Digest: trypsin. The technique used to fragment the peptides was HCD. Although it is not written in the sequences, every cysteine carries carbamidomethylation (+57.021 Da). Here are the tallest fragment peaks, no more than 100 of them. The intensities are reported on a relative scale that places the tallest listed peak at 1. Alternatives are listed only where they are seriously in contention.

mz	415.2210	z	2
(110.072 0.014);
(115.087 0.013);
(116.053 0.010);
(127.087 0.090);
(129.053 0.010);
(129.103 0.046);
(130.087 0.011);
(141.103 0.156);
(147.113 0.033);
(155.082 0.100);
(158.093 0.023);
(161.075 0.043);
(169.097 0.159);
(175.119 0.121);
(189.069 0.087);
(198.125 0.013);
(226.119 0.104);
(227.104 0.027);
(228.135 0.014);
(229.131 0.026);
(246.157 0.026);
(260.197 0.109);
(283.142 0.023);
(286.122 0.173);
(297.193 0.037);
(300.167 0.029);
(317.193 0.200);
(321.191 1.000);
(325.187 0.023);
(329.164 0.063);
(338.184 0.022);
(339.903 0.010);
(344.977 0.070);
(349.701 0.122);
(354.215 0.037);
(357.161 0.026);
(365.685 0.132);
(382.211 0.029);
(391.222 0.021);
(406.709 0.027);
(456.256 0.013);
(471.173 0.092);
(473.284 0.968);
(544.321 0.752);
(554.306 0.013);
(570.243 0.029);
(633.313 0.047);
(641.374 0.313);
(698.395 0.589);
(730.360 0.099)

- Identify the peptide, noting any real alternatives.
  MGPAGVAAR (confidence 99%)

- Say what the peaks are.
  127.087	internal GP-CO
141.103	internal PA-CO
155.082	internal GP
158.093	y1-NH3
161.075	a2
169.097	internal PA
175.119	y1
189.069	b2
226.119	internal GPA
228.135	internal AGV
229.131	y2-NH3
246.157	y2
283.142	internal GPAG
286.122	b3
300.167	y3-NH3
317.193	y3
321.191	y7^2
325.187	internal PAGV
329.164	a4
349.701	y8^2
357.161	b4
406.709	p-NH3^2
456.256	y5-NH3
473.284	y5
544.321	y6
641.374	y7
698.395	y8

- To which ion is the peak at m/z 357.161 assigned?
  m/z 357.161 = b4; the first 4 residues (MGPA), charge 1+.